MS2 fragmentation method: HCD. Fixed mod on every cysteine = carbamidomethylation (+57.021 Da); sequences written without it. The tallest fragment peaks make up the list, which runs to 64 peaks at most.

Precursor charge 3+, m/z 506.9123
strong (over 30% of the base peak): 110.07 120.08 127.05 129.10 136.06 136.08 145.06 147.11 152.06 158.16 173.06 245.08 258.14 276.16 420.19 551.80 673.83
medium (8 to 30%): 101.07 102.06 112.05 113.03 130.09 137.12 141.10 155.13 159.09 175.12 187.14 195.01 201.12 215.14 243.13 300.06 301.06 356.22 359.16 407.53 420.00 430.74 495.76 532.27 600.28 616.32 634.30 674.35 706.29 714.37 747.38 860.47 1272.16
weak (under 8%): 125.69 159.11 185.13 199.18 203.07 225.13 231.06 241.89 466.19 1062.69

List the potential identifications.
  GDDQ(+0.98)LELIKDDEK - very strong

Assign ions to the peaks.
147.11 = y1 +K, 276.16 = y2 +E, 634.30 = y5 +KDD, 747.38 = y6 +I, 860.47 = y7 +L, 430.74 = y7²⁺, 551.80 = y9²⁺ +LE, 616.32 = y10²⁺ +Q(+0.98), 673.83 = y11²⁺ +D, 173.06 = b2 +GD, 129.10 = y1-H2O, 130.09 = y1-NH3, 258.14 = y2-H2O, 145.06 = a2, 356.22 = internal-LEL, 102.06 = E immonium

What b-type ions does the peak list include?
b2.